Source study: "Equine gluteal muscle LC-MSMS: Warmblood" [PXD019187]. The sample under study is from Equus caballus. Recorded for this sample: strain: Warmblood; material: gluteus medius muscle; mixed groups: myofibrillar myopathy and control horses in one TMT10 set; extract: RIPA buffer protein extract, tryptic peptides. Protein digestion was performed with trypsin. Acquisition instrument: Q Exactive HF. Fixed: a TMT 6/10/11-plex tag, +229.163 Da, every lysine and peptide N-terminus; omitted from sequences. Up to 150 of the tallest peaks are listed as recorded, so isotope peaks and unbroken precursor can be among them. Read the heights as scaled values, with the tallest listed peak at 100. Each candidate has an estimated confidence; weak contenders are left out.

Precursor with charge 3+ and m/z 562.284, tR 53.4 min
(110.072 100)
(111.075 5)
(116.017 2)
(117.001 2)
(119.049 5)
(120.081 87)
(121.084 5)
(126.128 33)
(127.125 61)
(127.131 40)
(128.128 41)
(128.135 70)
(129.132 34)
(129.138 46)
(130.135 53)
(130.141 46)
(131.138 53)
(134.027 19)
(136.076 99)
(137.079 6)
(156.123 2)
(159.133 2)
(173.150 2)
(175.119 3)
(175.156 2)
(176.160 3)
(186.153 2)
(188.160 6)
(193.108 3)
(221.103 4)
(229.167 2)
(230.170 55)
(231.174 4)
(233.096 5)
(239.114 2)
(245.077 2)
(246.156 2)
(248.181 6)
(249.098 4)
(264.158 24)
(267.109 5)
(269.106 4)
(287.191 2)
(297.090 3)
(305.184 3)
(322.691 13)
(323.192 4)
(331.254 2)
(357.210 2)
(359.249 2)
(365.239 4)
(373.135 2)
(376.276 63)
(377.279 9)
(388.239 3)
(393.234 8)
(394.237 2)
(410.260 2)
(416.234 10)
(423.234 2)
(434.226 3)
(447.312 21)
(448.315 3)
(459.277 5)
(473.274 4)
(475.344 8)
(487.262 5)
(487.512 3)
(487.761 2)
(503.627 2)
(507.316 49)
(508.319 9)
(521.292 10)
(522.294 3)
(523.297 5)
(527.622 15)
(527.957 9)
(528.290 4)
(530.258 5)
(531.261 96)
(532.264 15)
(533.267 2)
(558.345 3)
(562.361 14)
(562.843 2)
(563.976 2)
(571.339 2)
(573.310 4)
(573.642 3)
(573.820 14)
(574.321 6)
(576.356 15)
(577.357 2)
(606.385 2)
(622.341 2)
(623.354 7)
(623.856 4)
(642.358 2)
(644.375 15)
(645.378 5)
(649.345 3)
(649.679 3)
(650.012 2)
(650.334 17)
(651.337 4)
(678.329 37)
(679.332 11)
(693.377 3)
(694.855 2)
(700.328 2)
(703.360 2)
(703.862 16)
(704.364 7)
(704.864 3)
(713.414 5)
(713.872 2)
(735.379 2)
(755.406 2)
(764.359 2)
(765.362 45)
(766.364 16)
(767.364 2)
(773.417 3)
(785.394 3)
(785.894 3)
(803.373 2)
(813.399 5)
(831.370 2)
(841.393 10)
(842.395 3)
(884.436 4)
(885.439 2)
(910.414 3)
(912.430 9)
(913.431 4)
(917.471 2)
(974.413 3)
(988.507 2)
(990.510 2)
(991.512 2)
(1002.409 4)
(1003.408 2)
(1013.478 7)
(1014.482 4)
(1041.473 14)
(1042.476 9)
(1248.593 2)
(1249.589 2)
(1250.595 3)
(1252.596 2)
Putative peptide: YQEDFEHMK (high, 99%)
PTMs: only the fixed ones | Matched intensity: 68% | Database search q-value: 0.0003 | From protein: Nebulin (NEB, F6U1P4) | Residues: 308-316 | Taxon: Equus caballus
Peaks accounted for:
110.072  H immonium
111.075  H immonium 13C
120.081  F immonium
121.084  F immonium 13C
126.128  reporter ion
127.125  reporter ion
127.131  reporter ion
128.128  reporter ion
128.135  reporter ion
129.132  reporter ion
129.138  reporter ion
130.135  reporter ion
130.141  reporter ion
131.138  reporter ion
136.076  Y immonium
137.079  Y immonium 13C
230.170  cleaved tag
231.174  cleaved tag 13C
239.114  internal EH-CO
245.077  internal ED
249.098  internal EH-H2O
267.109  internal EH
269.106  internal HM
322.691  y(3) 2+
323.192  y(3) 2+ 13C
359.249  y(1)-NH3
365.239  a(1)
373.135  internal QED
376.276  y(1)
377.279  y(1) 13C
393.234  b(1)
394.237  b(1) 13C
507.316  y(2)
508.319  y(2) 13C
521.292  b(2)
522.294  b(2) 13C
622.341  a(3)
644.375  y(3)
645.378  y(3) 13C
650.334  b(3)
651.337  b(3) 13C
755.406  y(4)-H2O
765.362  b(4)
766.364  b(4) 13C
767.364  b(4) 13C2
773.417  y(4)
884.436  a(5)
885.439  a(5) 13C
912.430  b(5)
913.431  b(5) 13C
1013.478  a(6)
1014.482  a(6) 13C
1041.473  b(6)
1042.476  b(6) 13C